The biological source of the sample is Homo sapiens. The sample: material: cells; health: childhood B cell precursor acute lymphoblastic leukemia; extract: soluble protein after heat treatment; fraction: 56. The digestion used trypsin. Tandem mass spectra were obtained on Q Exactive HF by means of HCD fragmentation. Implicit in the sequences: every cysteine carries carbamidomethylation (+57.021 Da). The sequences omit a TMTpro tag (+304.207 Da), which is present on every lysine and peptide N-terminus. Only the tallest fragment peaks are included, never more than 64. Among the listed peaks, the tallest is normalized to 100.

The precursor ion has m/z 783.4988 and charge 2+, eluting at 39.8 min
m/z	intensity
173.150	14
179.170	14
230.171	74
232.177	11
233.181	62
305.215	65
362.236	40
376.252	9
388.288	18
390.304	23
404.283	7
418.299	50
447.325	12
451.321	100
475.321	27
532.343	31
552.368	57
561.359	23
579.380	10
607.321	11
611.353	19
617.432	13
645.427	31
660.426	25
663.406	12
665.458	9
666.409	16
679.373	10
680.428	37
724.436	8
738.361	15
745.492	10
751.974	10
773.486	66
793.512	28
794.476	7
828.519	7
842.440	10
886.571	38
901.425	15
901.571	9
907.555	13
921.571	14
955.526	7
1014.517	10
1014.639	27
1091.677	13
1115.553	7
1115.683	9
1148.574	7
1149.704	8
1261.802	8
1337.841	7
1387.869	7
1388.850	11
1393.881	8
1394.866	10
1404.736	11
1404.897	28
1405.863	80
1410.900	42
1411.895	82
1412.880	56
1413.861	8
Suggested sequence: GLGLQIQTK
Confidence in the match: 0.99
Runners-up: nothing close
Mods: only the fixed ones
Formula: C58[13C]14H126N14[15N]4O19
Error: +2.1 ppm
Matched intensity: 40%
Bond coverage: 8 of 8
Protein's organism: Homo sapiens
Residues whose order the peaks leave open: none
Fragment annotation:
451.321  y(1)
552.368  y(2)
680.428  y(3)
793.512  y(4)
921.571  y(5)
1091.677  y(7)
362.236  b(1)
475.321  b(2)
532.343  b(3)
645.427  b(4)
773.486  b(5)
886.571  b(6)
1115.683  b(8)
663.406  y(3)-NH3
447.325  a(2)
617.432  a(4)
745.492  a(5)
305.215  cleaved tag